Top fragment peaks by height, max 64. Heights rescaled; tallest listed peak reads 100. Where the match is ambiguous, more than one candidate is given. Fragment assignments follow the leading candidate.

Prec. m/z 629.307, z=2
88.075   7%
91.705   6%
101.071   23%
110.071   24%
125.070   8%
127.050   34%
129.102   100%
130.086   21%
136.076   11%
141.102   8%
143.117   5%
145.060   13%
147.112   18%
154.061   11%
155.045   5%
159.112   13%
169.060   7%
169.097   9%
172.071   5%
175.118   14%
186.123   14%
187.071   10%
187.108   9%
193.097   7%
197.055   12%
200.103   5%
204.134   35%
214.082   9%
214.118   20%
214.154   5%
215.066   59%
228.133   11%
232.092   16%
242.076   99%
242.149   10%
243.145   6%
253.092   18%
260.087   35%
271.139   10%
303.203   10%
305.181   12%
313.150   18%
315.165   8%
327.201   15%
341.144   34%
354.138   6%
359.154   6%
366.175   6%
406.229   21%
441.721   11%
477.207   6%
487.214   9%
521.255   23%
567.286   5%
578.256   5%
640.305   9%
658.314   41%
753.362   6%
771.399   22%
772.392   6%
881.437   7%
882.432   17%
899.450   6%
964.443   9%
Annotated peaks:
129.102  y1-H2O+
242.076  b2-H2O+
658.314  y6+
260.087  b2+
204.134  y2+
341.144  b3-H2O+
110.071  immonium H
101.071  immonium Q
521.255  y5+
771.399  y7+
406.229  y4+
130.086  y1-NH3+
147.112  y1+
253.092  internal-HD
882.432  y8-NH3+
232.092  a2+
186.123  y2-H2O+
145.060  a1+
305.181  y3+
441.721  y8-NH3++
228.133  internal-VQ
242.149  internal-QI
640.305  y6-H2O+
187.108  y2-NH3+
487.214  b4+
315.165  internal-SVQ
881.437  y8-H2O+
354.138  internal-HDT
359.154  b3+
899.450  y8+
366.175  internal-IHD
214.154  internal-QI-CO
Plausible peptides:
- (+57.02)-DSVQIHDTTGK (leaning)
Measured neutral mass: 1256.599 Da

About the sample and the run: Digestion: trypsin. Fragmented by HCD.